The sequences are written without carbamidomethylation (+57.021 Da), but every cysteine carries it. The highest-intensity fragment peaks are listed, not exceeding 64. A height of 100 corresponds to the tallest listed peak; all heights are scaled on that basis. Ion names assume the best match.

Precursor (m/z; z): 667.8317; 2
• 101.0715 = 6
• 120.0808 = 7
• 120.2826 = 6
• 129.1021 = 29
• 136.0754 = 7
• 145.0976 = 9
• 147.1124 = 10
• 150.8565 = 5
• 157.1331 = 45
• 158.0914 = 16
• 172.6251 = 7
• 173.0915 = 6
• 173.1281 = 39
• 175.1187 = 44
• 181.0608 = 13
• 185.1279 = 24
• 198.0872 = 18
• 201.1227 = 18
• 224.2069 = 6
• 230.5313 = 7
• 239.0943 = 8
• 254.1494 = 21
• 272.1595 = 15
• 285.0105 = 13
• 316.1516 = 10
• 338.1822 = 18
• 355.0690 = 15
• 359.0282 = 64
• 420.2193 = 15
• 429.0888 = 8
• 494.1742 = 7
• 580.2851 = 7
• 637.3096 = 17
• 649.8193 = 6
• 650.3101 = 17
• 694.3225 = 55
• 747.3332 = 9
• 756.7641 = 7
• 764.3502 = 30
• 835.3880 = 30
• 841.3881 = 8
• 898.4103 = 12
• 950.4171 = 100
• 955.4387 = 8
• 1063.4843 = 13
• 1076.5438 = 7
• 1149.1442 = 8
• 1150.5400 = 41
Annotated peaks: y1 +R (175.1187), y4 +SAS (420.2193), y6 +TE (650.3101), y7 +N (764.3502), y8 +A (835.3880), y9 +D (950.4171), y11 +SI (1150.5400), b2 +AL (185.1279), b3 +S (272.1595), y1-NH3 (158.0914), b3-H2O (254.1494), b9-NH3 (898.4103), a2 (157.1331), int. LS-CO (173.1281), int. LS (201.1227), int. SID (316.1516)
Peptide call: ALSIDANTESASR [99%]
Modified residues: none
Precursor mass error: +1.1 ppm
Share of listed intensity explained: 53%
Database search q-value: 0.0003
Order not shown by the fragments: A1-L2, T8-E9, S10-S12

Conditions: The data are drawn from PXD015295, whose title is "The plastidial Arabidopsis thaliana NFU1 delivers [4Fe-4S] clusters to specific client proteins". Sample origin: Arabidopsis thaliana. The enzyme used for digestion was trypsin. Source instrument: Q Exactive. Where isotope peaks gave a fragment's charge, it was converted to its singly charged m/z.